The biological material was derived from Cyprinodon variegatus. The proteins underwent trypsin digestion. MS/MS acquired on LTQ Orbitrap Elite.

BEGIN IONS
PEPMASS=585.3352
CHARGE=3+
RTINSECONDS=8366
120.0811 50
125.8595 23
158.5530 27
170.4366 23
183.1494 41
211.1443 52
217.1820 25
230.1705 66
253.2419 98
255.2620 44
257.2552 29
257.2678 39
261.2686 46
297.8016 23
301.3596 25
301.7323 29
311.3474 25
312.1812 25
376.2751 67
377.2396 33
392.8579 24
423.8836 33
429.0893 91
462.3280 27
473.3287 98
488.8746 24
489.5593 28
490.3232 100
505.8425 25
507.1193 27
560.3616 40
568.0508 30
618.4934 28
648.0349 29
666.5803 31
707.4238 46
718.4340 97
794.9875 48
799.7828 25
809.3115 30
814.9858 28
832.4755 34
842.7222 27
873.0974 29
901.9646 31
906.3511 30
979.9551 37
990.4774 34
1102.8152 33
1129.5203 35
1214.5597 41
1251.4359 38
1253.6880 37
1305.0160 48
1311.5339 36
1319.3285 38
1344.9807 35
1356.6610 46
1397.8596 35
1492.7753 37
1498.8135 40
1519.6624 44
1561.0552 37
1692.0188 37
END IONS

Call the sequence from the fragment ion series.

The 3+ precursor ion, m/z 585.3352, has neutral mass 1752.984 Da.

y ions in order from the C-terminus, measured from water plus a proton (19.018):
y1 376.2751: +357.2573 = K(+229.16)
y2 473.3287: +97.0536 = P
y3 560.3616: +87.0329 = S
y4 707.4238: +147.0622 = F
Step from the final y ion to the whole peptide (MH+): 1046.57 = unidentified residues

b series, N-terminal end first, starting from the mass of a proton (1.007):
b1 377.2396: +376.2323 = F with the terminal +229.16
b2 490.3232: +113.0836 = L/I
b4 718.4340: +228.1108 = a gap consistent with D + L/I, or E + V, or M + P
b5 832.4755: +114.0415 = N

From b 832.4755, y 707.4238 and the neutral mass: 215.10 = a gap consistent with N + T, or Q + S

The steps fix (+229.16)-FL(228.1108 Da)N(215.10 Da)FSPK(+229.16), where a mass stands for residues that they leave open. Each L may be isoleucine.

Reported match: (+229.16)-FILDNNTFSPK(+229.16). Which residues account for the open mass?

LD accounts for the 228.1108 gap (calc. 228.111).
NT accounts for the 215.10 gap (calc. 215.091).
Peptide mass: 1752.982 Da (calculated).

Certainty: firm
Identified fragments: 376.2751 = y1 +K(+229.16); 473.3287 = y2 +P; 560.3616 = y3 +S; 707.4238 = y4 +F; 377.2396 = b1 +(+229.16)-F; 490.3232 = b2 +I; 718.4340 = b4 +LD; 832.4755 = b5 +N; 462.3280 = a2; 120.0811 = immonium F; 230.1705 = cleaved tag